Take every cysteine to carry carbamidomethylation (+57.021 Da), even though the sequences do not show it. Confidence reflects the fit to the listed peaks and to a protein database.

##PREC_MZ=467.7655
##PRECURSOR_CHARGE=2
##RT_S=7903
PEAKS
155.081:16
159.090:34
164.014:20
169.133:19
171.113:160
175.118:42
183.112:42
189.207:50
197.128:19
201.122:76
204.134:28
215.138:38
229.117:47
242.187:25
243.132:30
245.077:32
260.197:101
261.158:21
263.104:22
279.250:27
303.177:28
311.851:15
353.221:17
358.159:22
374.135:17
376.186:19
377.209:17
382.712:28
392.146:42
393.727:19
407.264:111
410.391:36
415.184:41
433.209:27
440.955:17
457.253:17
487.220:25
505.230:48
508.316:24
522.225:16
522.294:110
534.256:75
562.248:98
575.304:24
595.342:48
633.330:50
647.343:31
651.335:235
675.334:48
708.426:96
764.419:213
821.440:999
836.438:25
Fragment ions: 171.113: b2, 215.138: int. IE-CO, 242.187: y2-H2O, 243.132: int. IE, 245.077: int. ED, 260.197: y2, 261.158: int. FL, 263.104: int. DF, 358.159: int. IED, 374.135: int. EDF-H2O, 376.186: int. DFL, 382.712: y6^2, 392.146: int. EDF, 407.264: y3, 415.184: int. GIED, 505.230: int. IEDF, 522.294: y4, 633.330: y5-H2O, 647.343: a6, 651.335: y5, 675.334: b6, 764.419: y6, 821.440: y7
ID: IGIEDFLK
Confidence in the match: 0.99
Calculated mass: 933.5171 Da; Precursor mass error: -0.7 ppm; Bonds covered: 6 of 7; Protein match: Methionine--tRNA ligase (metG', O66738); Species: Aquifex aeolicus; Observed mass: 933.516 Da

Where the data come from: The sample was sourced from Aquifex aeolicus. Recorded for this sample: strain: VF5; material: cells; medium: SME mineral medium with thiosulfate under H2/CO2; time: late exponential phase; extract: total protein extract (5% SDS), S-Trap digestion. Cleavage enzyme: trypsin. Acquisition: HCD on Q Exactive.